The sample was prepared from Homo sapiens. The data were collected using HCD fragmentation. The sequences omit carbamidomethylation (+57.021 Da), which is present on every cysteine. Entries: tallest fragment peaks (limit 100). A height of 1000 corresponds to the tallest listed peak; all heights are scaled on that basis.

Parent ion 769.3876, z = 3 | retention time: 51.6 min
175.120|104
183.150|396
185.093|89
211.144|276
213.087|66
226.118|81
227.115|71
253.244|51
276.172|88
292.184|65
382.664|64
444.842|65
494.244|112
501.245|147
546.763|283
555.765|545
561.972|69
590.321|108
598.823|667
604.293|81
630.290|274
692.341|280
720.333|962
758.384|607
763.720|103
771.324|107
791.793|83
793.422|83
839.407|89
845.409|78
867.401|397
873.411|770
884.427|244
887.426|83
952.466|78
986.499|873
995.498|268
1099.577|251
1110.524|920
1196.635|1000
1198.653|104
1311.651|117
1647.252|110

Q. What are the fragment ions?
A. 175.120 = y1+, 183.150 = int. PL-CO, 185.093 = int. SP, 211.144 = int. PL, 213.087 = int. DP, 227.115 = b2-NH3+, 276.172 = int. FK, 501.245 = y3+, 546.763 = b9-H2O++, 555.765 = b9++, 598.823 = y9++, 604.293 = b10++, 630.290 = y4+, 692.341 = a6+, 720.333 = b6+, 758.384 = y5+, 763.720 = p-NH3+++, 839.407 = a7+, 867.401 = b7+, 873.411 = y6+, 986.499 = y7+, 995.498 = b8+, 1099.577 = y8+, 1110.524 = b9+, 1196.635 = y9+, 1311.651 = y10+

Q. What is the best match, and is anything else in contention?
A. SRYSPEFKDPLIDKEYYR 99%